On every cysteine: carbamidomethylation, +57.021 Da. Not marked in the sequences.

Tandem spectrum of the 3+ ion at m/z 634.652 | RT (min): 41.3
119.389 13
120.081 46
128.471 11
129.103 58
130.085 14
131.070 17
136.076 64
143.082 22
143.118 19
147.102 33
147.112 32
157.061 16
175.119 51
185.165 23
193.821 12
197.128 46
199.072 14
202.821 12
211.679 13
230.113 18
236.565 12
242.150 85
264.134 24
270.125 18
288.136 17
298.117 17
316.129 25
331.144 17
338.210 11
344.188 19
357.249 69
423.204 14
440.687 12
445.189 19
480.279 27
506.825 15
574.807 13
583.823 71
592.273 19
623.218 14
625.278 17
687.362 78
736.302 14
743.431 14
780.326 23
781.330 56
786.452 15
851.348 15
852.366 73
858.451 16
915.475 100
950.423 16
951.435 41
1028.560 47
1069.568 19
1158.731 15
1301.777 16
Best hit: CGINYQPPSVVPSGDLAK (0.90)
Modified residues: only the fixed ones; Calculated monoisotopic mass: 1900.9353 Da; Intensity explained: 27%; Bond coverage: 6 of 17; Measured neutral mass: 1900.934 Da; Residues whose order the peaks leave open: C1-I3, Y5-Q6, P8-V11, P12-A17
Peak assignments: 129.103 = y1-18; 130.085 = y1-17; 136.076 = immonium Y; 147.112 = y1; 331.144 = b3; 344.188 = y7(2+); 445.189 = b4; 480.279 = internal PPSVV; 583.823 = y12(2+); 687.362 = y7; 736.302 = b6; 1069.568 = y11

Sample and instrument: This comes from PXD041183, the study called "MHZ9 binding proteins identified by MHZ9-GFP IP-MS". organism=Oryza sativa. Recorded for this sample: material: etiolated seedlings; treatment: ethylene; dose: 10 μL/L; time: 8 h ethylene, 2-day-old seedlings; extract: GFP-Trap immunoprecipitation. Digested with trypsin. Data acquired on Q Exactive.